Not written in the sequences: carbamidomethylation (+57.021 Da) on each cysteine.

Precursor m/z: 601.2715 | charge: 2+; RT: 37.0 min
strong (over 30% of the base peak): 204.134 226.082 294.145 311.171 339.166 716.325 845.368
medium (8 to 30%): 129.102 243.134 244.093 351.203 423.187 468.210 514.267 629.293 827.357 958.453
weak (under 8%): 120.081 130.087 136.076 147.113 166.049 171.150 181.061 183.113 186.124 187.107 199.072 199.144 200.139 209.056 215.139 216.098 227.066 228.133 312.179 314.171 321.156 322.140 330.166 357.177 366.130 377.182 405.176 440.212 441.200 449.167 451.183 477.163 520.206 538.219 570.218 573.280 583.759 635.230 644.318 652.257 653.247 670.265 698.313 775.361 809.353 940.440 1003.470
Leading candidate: ENLESDYFGK (very high)
Modifications: none
Explained intensity: 76%
Protein's organism: Homo sapiens
Observed mass: 1200.528 Da
Peak annotations: 120.081 (imm(F)); 129.102 (y1-H2O); 130.087 (y1-NH3); 136.076 (imm(Y)); 147.113 (y1); 186.124 (y2-H2O); 187.107 (y2-NH3); 200.139 (int NL-CO); 204.134 (y2); 215.139 (int LE-CO); 216.098 (a2); 226.082 (b2-H2O); 227.066 (b2-NH3); 228.133 (int NL); 243.134 (int LE); 244.093 (b2); 330.166 (int LES); 339.166 (b3-H2O); 351.203 (y3); 357.177 (b3); 366.130 (int SDY); 423.187 (y7++); 468.210 (b4-H2O); 514.267 (y4); 629.293 (y5); 670.265 (b6-H2O); 698.313 (y6-H2O); 716.325 (y6); 827.357 (y7-H2O); 845.368 (y7); 940.440 (y8-H2O); 958.453 (y8)

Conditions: The sample material stems from Homo sapiens. Fragmentation method: HCD.